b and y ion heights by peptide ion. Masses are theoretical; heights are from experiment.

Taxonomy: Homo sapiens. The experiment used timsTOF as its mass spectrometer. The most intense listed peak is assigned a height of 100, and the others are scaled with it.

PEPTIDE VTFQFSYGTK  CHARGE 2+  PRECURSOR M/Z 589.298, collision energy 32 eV
m_z = 305.182 | I = 20.7 | id = y_3,
m_z = 468.245 | I = 26.1 | id = y_4,
m_z = 476.250 | I = 25.6 | id = b_4,
m_z = 555.277 | I = 77.3 | id = y_5,
m_z = 702.346 | I = 82.5 | id = y_6,
m_z = 830.404 | I = 100.0 | id = y_7,
m_z = 977.473 | I = 63.8 | id = y_8,
m_z = 1078.520 | I = 13.5 | id = y_9

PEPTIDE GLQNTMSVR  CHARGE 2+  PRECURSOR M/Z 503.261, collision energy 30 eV
m_z = 274.187 | I = 10.7 | id = y_2,
m_z = 361.219 | I = 31.7 | id = y_3,
m_z = 492.260 | I = 61.0 | id = y_4,
m_z = 514.262 | I = 36.6 | id = b_5,
m_z = 593.308 | I = 55.6 | id = y_5,
m_z = 707.350 | I = 100.0 | id = y_6,
m_z = 835.409 | I = 45.4 | id = y_7

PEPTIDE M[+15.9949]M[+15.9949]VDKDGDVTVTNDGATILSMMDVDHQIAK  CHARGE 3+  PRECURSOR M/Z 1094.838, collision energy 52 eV
m_z = 459.293 | I = 26.4 | id = y_4,
m_z = 509.173 | I = 60.4 | id = b_4,
m_z = 596.352 | I = 100.0 | id = y_5,
m_z = 637.797 | I = 91.5 | id = y_11++,
m_z = 711.378 | I = 76.4 | id = y_6,
m_z = 891.880 | I = 91.5 | id = b_17++,
m_z = 925.474 | I = 35.8 | id = y_8,
m_z = 1023.412 | I = 51.9 | id = b_9,
m_z = 1124.460 | I = 54.7 | id = b_10,
m_z = 1286.568 | I = 34.9 | id = b_24++,
m_z = 1387.670 | I = 28.3 | id = y_12

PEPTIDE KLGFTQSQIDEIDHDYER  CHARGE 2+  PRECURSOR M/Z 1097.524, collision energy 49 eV
m_z = 467.225 | I = 67.6 | id = y_3,
m_z = 547.324 | I = 68.5 | id = b_5,
m_z = 582.252 | I = 65.8 | id = y_4,
m_z = 719.311 | I = 100.0 | id = y_5,
m_z = 834.338 | I = 40.6 | id = y_6,
m_z = 947.422 | I = 43.2 | id = y_7,
m_z = 1003.557 | I = 64.8 | id = b_9,
m_z = 1076.464 | I = 57.7 | id = y_8,
m_z = 1304.575 | I = 30.6 | id = y_10

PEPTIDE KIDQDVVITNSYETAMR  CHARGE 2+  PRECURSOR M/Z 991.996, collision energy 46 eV
m_z = 600.299 | I = 54.2 | id = b_5,
m_z = 607.287 | I = 12.5 | id = y_5,
m_z = 699.367 | I = 22.9 | id = b_6,
m_z = 770.350 | I = 57.3 | id = y_6,
m_z = 798.436 | I = 100.0 | id = b_7,
m_z = 911.520 | I = 36.5 | id = b_8,
m_z = 1012.567 | I = 77.1 | id = b_9,
m_z = 1072.473 | I = 53.1 | id = y_9,
m_z = 1126.610 | I = 50.0 | id = b_10,
m_z = 1185.557 | I = 34.4 | id = y_10

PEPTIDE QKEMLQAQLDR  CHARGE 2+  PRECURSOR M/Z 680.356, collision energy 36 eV
m_z = 386.203 | I = 84.0 | id = b_3,
m_z = 403.230 | I = 73.3 | id = y_3,
m_z = 517.244 | I = 77.3 | id = b_4,
m_z = 602.326 | I = 85.4 | id = y_5,
m_z = 730.384 | I = 73.3 | id = y_6,
m_z = 843.468 | I = 100.0 | id = y_7,
m_z = 974.509 | I = 74.7 | id = y_8,
m_z = 1103.551 | I = 85.4 | id = y_9

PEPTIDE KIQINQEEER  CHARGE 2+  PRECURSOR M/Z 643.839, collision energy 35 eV
m_z = 304.162 | I = 58.3 | id = y_2,
m_z = 370.245 | I = 54.8 | id = b_3,
m_z = 433.204 | I = 73.9 | id = y_3,
m_z = 562.247 | I = 100.0 | id = y_4,
m_z = 690.305 | I = 56.5 | id = y_5,
m_z = 804.348 | I = 73.0 | id = y_6,
m_z = 917.432 | I = 34.8 | id = y_7,
m_z = 983.516 | I = 32.2 | id = b_8,
m_z = 1045.491 | I = 94.8 | id = y_8,
m_z = 1112.558 | I = 8.7 | id = b_9,
m_z = 1158.575 | I = 47.8 | id = y_9

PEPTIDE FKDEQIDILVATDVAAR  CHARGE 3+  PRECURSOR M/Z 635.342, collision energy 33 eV
m_z = 317.193 | I = 43.5 | id = y_3,
m_z = 416.262 | I = 52.1 | id = y_4,
m_z = 438.709 | I = 37.1 | id = b_7++,
m_z = 520.240 | I = 36.7 | id = b_4,
m_z = 531.289 | I = 55.8 | id = y_5,
m_z = 572.322 | I = 22.9 | id = y_11++,
m_z = 601.327 | I = 12.4 | id = b_10++,
m_z = 632.336 | I = 50.2 | id = y_6,
m_z = 648.299 | I = 22.1 | id = b_5,
m_z = 687.369 | I = 29.6 | id = b_12++,
m_z = 703.373 | I = 64.8 | id = y_7,
m_z = 744.883 | I = 25.5 | id = b_13++,
m_z = 761.383 | I = 30.7 | id = b_6,
m_z = 802.442 | I = 68.2 | id = y_8,
m_z = 865.454 | I = 9.4 | id = b_16++,
m_z = 876.410 | I = 100.0 | id = b_7,
m_z = 915.526 | I = 17.6 | id = y_9,
m_z = 989.494 | I = 49.4 | id = b_8,
m_z = 1028.610 | I = 6.7 | id = y_10,
m_z = 1102.578 | I = 10.5 | id = b_9,
m_z = 1201.646 | I = 15.0 | id = b_10

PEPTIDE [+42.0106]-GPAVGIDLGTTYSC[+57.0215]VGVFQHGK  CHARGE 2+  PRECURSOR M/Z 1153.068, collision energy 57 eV
m_z = 341.193 | I = 74.6 | id = y_3,
m_z = 469.252 | I = 100.0 | id = y_4,
m_z = 616.320 | I = 44.6 | id = y_5,
m_z = 715.389 | I = 61.8 | id = y_6,
m_z = 772.410 | I = 65.5 | id = y_7,
m_z = 1031.509 | I = 44.6 | id = y_9,
m_z = 1118.541 | I = 66.4 | id = y_10,
m_z = 1281.604 | I = 31.8 | id = y_11,
m_z = 1382.652 | I = 51.8 | id = y_12,
m_z = 1483.700 | I = 30.0 | id = y_13,
m_z = 1540.721 | I = 34.5 | id = y_14

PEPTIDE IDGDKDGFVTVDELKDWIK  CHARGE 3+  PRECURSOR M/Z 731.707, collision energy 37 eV
m_z = 229.118 | I = 35.0 | id = b_2,
m_z = 260.197 | I = 17.0 | id = y_2,
m_z = 401.167 | I = 15.6 | id = b_4,
m_z = 424.693 | I = 38.8 | id = b_8++,
m_z = 446.276 | I = 31.6 | id = y_3,
m_z = 466.266 | I = 46.6 | id = y_7++,
m_z = 474.227 | I = 32.6 | id = b_9++,
m_z = 523.779 | I = 100.0 | id = y_8++,
m_z = 524.751 | I = 28.2 | id = b_10++,
m_z = 529.262 | I = 34.4 | id = b_5,
m_z = 561.303 | I = 23.1 | id = y_4,
m_z = 573.314 | I = 57.8 | id = y_9++,
m_z = 623.838 | I = 45.9 | id = y_10++,
m_z = 631.799 | I = 32.0 | id = b_12++,
m_z = 644.289 | I = 71.8 | id = b_6,
m_z = 673.372 | I = 27.5 | id = y_11++,
m_z = 689.398 | I = 48.6 | id = y_5,
m_z = 696.320 | I = 17.0 | id = b_13++,
m_z = 701.310 | I = 19.7 | id = b_7,
m_z = 746.906 | I = 26.9 | id = y_12++,
m_z = 775.417 | I = 20.1 | id = y_13++,
m_z = 802.482 | I = 37.7 | id = y_6,
m_z = 816.909 | I = 27.5 | id = b_15++,
m_z = 832.930 | I = 29.2 | id = y_14++,
m_z = 848.378 | I = 88.4 | id = b_8,
m_z = 874.423 | I = 62.9 | id = b_16++,
m_z = 896.978 | I = 29.6 | id = y_15++,
m_z = 931.525 | I = 46.9 | id = y_7,
m_z = 947.447 | I = 45.9 | id = b_9,
m_z = 954.491 | I = 39.5 | id = y_16++,
m_z = 967.463 | I = 31.0 | id = b_17++,
m_z = 983.002 | I = 12.2 | id = y_17++,
m_z = 1024.005 | I = 23.5 | id = b_18++,
m_z = 1040.515 | I = 57.1 | id = y_18++,
m_z = 1046.552 | I = 77.5 | id = y_8,
m_z = 1048.495 | I = 24.5 | id = b_10,
m_z = 1145.620 | I = 21.8 | id = y_9,
m_z = 1147.563 | I = 18.0 | id = b_11,
m_z = 1246.668 | I = 27.5 | id = y_10,
m_z = 1262.590 | I = 15.0 | id = b_12,
m_z = 1345.736 | I = 3.1 | id = y_11

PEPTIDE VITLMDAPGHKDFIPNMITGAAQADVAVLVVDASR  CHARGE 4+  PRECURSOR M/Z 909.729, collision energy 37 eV
m_z = 333.188 | I = 27.2 | id = y_3,
m_z = 448.215 | I = 60.3 | id = y_4,
m_z = 547.283 | I = 72.1 | id = y_5,
m_z = 646.352 | I = 66.2 | id = y_6,
m_z = 673.359 | I = 33.1 | id = b_6,
m_z = 759.436 | I = 44.1 | id = y_7,
m_z = 769.905 | I = 82.4 | id = b_14++,
m_z = 858.504 | I = 36.0 | id = y_8,
m_z = 929.541 | I = 28.7 | id = y_9,
m_z = 940.974 | I = 47.8 | id = b_17++,
m_z = 1028.610 | I = 8.8 | id = y_10,
m_z = 1112.069 | I = 61.0 | id = b_21++,
m_z = 1143.637 | I = 8.1 | id = y_11,
m_z = 1211.616 | I = 33.8 | id = b_23++,
m_z = 1304.649 | I = 100.0 | id = b_25++

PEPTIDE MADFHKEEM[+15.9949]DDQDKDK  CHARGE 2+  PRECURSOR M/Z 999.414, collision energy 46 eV
m_z = 318.112 | I = 63.6 | id = b_3,
m_z = 602.239 | I = 45.5 | id = b_5,
m_z = 633.320 | I = 46.3 | id = y_5,
m_z = 730.334 | I = 19.0 | id = b_6,
m_z = 748.347 | I = 52.1 | id = y_6,
m_z = 988.419 | I = 100.0 | id = b_8,
m_z = 1268.495 | I = 31.4 | id = y_10